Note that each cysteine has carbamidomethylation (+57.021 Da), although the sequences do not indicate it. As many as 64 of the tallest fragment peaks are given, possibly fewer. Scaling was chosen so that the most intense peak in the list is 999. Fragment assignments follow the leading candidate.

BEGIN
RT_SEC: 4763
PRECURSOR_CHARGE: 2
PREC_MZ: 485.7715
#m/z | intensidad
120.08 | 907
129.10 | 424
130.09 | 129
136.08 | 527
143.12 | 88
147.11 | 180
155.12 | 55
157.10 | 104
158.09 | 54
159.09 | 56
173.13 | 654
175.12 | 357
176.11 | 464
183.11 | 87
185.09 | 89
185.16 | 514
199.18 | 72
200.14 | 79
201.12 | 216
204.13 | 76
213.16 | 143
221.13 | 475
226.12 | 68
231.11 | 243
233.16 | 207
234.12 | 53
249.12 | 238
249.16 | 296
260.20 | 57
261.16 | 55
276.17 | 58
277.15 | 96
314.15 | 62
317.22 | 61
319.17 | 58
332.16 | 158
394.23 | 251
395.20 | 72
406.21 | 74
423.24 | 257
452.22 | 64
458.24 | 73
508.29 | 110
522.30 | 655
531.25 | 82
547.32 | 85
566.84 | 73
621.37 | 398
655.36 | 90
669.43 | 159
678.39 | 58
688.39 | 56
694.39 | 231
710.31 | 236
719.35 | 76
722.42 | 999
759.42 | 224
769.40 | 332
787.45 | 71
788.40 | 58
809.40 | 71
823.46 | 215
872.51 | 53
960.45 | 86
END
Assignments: 120.08: imm F; 158.09: y1-NH3; 173.13: int(TV-CO); 175.12: y1; 183.11: int(TV-H2O); 201.12: int(TV); 221.13: a2; 231.11: b2-H2O; 249.12: b2; 276.17: y2; 332.16: b3-H2O; 406.21: y3-NH3; 423.24: y3; 522.30: y4; 621.37: y5; 722.42: y6; 823.46: y7
First choice: FTTVVFTR
Assignment confidence: confident, 99%
Formula: C46H71N11O12
Explained intensity: 48%
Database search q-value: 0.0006

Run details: Recorded for this sample: organism: human gut microbiota; material: fecal microbes (stool). The protein sample was treated with trypsin for digestion. Instrument: Orbitrap Fusion, HCD.